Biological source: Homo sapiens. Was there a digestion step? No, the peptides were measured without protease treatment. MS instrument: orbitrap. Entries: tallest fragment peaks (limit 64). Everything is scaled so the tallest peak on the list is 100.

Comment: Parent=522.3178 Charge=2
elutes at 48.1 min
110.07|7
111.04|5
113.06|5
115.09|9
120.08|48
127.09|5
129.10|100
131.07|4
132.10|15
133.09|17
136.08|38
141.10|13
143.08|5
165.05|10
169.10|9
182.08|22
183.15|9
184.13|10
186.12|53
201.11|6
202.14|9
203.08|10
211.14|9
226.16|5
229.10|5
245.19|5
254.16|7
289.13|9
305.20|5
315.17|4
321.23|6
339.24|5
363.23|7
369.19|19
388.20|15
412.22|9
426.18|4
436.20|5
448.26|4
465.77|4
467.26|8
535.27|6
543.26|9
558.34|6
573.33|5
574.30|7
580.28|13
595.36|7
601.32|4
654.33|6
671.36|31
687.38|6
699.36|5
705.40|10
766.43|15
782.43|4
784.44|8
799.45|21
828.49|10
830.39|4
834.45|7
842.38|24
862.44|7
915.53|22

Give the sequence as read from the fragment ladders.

Precursor record: m/z 522.3178 | charge 2+ | neutral mass 1042.621 Da.

y series, read from the C-terminus, beginning at water plus a proton (19.018):
y1 132.10: +113.08 = L/I
y2 245.19: +113.09 = L/I
y? 705.40: +460.21 = a gap, not read here
y? 915.53: +210.13 = maybe L/I + P; order not shown
Delta mass, final y ion to intact peptide (MH+): 128.10 = K

Series: b; read from: N-terminus; start: a proton (1.007):
b2 226.16: +225.15 = maybe K + P; order not shown
b3 339.24: +113.08 = L/I
b? 671.36: +332.12 = a gap, not read here
b? 799.45: +128.09 = K
What remains between the final b ion and the whole peptide (MH+, less water)? 226.17 = tentatively L/I + L/I

b 226.16 plus y 915.53 differs from the neutral mass plus two protons by 97.05 = P

Reading, N- to C-terminus: KPL{332.12}KLL (unresolved stretches are given as masses). I and L are not distinguished.

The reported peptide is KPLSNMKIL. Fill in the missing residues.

SNM accounts for the 332.12 gap (calc. 332.115).
The whole peptide comes to 1042.621 Da, against 1042.621 measured.

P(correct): 99%
Explained peaks:
671.36  b(6)
915.53  y(8)
799.45  b(7)
132.10  y(1)
705.40  y(6)
321.23  b(3)-H2O
654.33  b(6)-NH3
687.38  y(6)-H2O
339.24  b(3)
226.16  b(2)
245.19  y(2)
448.26  b(8)-NH3(2+)
782.43  b(7)-NH3